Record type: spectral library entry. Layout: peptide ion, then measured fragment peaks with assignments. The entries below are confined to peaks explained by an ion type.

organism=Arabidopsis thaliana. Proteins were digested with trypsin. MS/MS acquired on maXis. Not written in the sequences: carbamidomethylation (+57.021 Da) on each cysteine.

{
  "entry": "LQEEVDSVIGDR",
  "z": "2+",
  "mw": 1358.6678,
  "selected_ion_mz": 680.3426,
  "mz": [215.103, 225.123, 242.150, 258.108, 347.169, 358.158, 369.140, 371.189, 387.148, 460.252, 473.187, 483.203, 559.319, 614.792, 646.353, 761.380, 783.351, 860.445, 971.487, 989.492, 1100.518, 1118.533, 1229.561],
  "int": [4, 8, 26, 6, 15, 4, 6, 14, 6, 20, 4, 4, 8, 10, 34, 67, 5, 32, 5, 34, 8, 100, 8],
  "assignment": ["internal VD", "b2-17", "b2", "internal QE", "y3", "internal EEV", "internal QEE-18", "b3", "internal QEE", "y4", "internal EEVD", "b4-17", "y5", "y11-18^2+", "y6", "y7", "b7-18", "y8", "y9-18", "y9", "y10-18", "y10", "y11-17"]
}
Conf.: secure